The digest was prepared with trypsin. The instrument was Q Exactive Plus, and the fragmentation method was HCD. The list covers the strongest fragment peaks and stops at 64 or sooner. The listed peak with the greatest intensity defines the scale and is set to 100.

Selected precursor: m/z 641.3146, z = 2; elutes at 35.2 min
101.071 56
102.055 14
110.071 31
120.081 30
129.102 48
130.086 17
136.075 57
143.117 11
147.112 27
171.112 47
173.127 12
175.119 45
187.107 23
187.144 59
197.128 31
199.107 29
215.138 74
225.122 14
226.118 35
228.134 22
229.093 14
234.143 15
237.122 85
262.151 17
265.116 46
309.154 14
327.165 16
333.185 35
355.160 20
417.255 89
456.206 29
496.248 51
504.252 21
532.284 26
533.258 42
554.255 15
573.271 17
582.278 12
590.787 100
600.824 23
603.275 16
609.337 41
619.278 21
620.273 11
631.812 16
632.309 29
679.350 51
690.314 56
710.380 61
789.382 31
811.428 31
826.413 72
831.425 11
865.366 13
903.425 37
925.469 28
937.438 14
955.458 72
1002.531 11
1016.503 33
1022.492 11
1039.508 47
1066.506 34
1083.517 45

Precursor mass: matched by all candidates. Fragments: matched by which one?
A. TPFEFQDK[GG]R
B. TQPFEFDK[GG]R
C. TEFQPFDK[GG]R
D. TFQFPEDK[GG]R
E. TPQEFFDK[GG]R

Answer: E

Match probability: 99%
Fragment assignments: y1+ (175.12), y2+ (417.26), y3+ (532.28), y4+ (679.35), y5+ (826.41), y6+ (955.46), y7+ (1083.52), y8++ (590.79), b2+ (199.11), b3+ (327.17), b4+ (456.21), b5+ (603.28), b7+ (865.37), b8++ (554.26), y7-H2O++ (533.26), y8-NH3++ (582.28), b3-H2O+ (309.15), a2+ (171.11), parent-H2O++ (632.31), int(PQE) (355.16), immonium Q (101.07), immonium E (102.06), immonium F (120.08)